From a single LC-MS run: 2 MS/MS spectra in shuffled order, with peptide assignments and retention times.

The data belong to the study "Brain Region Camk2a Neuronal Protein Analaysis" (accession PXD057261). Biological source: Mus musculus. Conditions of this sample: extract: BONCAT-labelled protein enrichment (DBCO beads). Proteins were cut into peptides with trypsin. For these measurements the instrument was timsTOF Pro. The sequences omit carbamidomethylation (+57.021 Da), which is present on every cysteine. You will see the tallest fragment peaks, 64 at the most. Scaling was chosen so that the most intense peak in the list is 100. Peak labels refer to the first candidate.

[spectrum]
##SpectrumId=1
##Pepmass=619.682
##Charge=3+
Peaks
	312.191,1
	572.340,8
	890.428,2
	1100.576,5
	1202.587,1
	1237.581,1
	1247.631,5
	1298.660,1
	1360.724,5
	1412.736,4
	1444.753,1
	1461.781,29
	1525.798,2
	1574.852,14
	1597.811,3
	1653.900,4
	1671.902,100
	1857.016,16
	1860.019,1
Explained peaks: 572.34 (y5+), 1100.58 (y9+), 1247.63 (y10+ +F), 1360.72 (y11+ +I), 1461.78 (y12+ +T), 1574.85 (y13+ +I), 1671.90 (y14+ +P), 1597.81 (b14+), 1444.75 (y12-NH3+), 1653.90 (y14-H2O+), 1857.02 (parent+), 312.19 (PIT internal)
ID: GKPITIFQERDPTNIK
Posterior probability: 99%
tR = 15.0 min

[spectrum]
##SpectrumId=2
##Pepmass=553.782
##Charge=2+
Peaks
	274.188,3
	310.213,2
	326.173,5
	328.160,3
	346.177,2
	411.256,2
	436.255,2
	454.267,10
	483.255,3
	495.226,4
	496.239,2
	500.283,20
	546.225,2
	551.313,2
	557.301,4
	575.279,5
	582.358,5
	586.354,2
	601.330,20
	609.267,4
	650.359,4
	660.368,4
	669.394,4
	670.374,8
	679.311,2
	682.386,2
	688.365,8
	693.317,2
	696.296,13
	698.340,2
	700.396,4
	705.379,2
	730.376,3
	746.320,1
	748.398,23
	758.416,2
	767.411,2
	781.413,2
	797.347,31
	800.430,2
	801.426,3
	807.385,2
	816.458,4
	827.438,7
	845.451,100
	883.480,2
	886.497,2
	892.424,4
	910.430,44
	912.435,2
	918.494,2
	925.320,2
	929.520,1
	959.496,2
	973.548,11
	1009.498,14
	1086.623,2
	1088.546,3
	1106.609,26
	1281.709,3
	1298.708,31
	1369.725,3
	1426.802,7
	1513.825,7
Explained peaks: 495.23 (y4+), 609.27 (y5+ +N), 696.30 (y6+ +S), 797.35 (y7+ +T), 910.43 (y8+ +I), 1009.50 (y9+ +V), 310.21 (b3+ +PVI), 411.26 (b4+ +T), 892.42 (y8-H2O+)
ID: PVITSNCTSK
Posterior probability: 99%
tR = 16.7 min